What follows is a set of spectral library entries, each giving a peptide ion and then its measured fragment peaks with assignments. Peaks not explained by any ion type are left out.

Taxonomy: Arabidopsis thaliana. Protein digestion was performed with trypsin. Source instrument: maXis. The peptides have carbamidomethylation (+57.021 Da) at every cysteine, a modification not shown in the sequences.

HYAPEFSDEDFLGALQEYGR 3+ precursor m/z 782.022
* m=273.131 h=5 (a2)
* m=301.132 h=9 (b2)
* m=372.166 h=6 (b3)
* m=395.203 h=10 (y3)
* m=447.133 h=9 (internal SDED)
* m=465.193 h=12 (b8-18^2)
* m=474.204 h=5 (b8^2)
* m=524.241 h=17 (y4)
* m=598.259 h=18 (b5)
* m=652.302 h=50 (y5)
* m=669.765 h=9 (b11^2)
* m=726.316 h=8 (b12^2)
* m=745.328 h=20 (b6)
* m=754.826 h=7 (b13^2)
* m=765.386 h=35 (y6)
* m=790.335 h=10 (b14^2)
* m=836.428 h=23 (y7)
* m=875.427 h=9 (y8-18)
* m=893.448 h=100 (y8)
* m=901.902 h=6 (b16-18^2)
* m=1006.542 h=13 (y9)
* m=1191.463 h=45 (b10)
* m=1320.514 h=7 (b11-18)
* m=1338.522 h=23 (b11)
* m=1451.615 h=8 (b12)
* m=1579.679 h=6 (b14)
Assignment confidence: 0.99

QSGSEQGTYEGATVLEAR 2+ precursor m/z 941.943
* m=246.156 h=26 (y2)
* m=343.121 h=13 (b4-17)
* m=375.196 h=39 (y3)
* m=472.160 h=14 (b5-17)
* m=488.280 h=43 (y4)
* m=489.196 h=38 (b5)
* m=587.352 h=16 (y5)
* m=600.222 h=6 (b6-17)
* m=617.249 h=31 (b6)
* m=657.253 h=24 (b7-17)
* m=674.273 h=12 (b7)
* m=688.397 h=34 (y6)
* m=758.303 h=15 (b8-17)
* m=775.324 h=10 (b8)
* m=816.459 h=48 (y8)
* m=877.920 h=17 (y17^2)
* m=932.934 h=44 (precursor-18^2)
* m=933.431 h=62 (precursor-17^2)
* m=938.387 h=18 (b9)
* m=945.506 h=26 (y9)
* m=1108.555 h=31 (y10)
* m=1266.629 h=100 (y12)
* m=1394.703 h=18 (y13)
* m=1508.689 h=19 (b15)
Assignment confidence: 0.99

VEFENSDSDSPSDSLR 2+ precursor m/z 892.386
* m=229.118 h=43 (b2)
* m=375.236 h=40 (y3)
* m=376.184 h=15 (b3)
* m=477.234 h=13 (a4)
* m=490.263 h=10 (y4)
* m=505.231 h=33 (b4)
* m=577.289 h=9 (y5)
* m=602.242 h=8 (b5-17)
* m=619.283 h=16 (b5)
* m=640.278 h=8 (y12^2)
* m=674.345 h=100 (y6)
* m=688.299 h=25 (b6-18)
* m=761.378 h=91 (y7)
* m=769.814 h=10 (y14-17^2)
* m=778.330 h=40 (y14^2)
* m=821.331 h=17 (b7)
* m=842.852 h=17 (y15^2)
* m=876.404 h=40 (y8)
* m=883.876 h=53 (precursor-17^2)
* m=963.439 h=61 (y9)
* m=1023.396 h=20 (b9)
* m=1078.462 h=60 (y10)
* m=1165.496 h=59 (y11)
* m=1279.548 h=68 (y12)
* m=1408.568 h=29 (y13)
* m=1555.655 h=17 (y14)
Assignment confidence: 0.99